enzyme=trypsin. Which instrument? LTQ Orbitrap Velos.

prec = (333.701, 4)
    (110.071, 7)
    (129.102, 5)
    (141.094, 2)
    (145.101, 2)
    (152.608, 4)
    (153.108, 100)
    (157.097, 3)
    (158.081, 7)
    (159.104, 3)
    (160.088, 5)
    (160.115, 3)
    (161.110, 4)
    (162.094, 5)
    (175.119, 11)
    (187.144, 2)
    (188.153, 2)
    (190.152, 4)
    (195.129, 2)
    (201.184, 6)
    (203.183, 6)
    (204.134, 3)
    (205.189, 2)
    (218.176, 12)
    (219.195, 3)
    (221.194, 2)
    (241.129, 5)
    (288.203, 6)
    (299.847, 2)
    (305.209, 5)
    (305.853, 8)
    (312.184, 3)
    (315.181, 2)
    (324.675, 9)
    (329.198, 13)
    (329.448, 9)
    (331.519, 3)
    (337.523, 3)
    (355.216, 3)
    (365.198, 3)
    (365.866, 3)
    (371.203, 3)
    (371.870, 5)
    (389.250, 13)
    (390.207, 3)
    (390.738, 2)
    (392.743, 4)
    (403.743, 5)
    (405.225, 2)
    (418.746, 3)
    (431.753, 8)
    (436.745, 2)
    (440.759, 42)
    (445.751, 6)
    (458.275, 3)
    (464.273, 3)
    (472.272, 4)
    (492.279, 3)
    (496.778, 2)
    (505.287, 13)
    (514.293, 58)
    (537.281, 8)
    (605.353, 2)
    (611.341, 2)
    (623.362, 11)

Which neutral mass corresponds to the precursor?
1330.775 Da, the result of (m/z minus 1.00728) times 4.

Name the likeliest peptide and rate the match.
1. (+304.21)-FTRPHTIR (prob. 98%)

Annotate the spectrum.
{"175.12": "y1+", "288.20": "y2+", "389.25": "y3+", "195.13": "y3++", "623.36": "y5+", "312.18": "y5++", "440.76": "y7++", "355.22": "b3++", "403.74": "b4++", "472.27": "b5++", "315.18": "b5+++", "605.35": "y5-H2O+", "431.75": "y7-H2O++", "329.20": "precursor-H2O++++", "329.45": "precursor-NH3++++", "110.07": "immonium H"}

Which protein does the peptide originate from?
Uncharacterized protein (PTTT1_LOCUS26504, A0A8J9X349), residues 5 to 12.

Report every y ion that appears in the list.
y1, y2, y3, y5 and y7.

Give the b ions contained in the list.
b3, b4 and b5.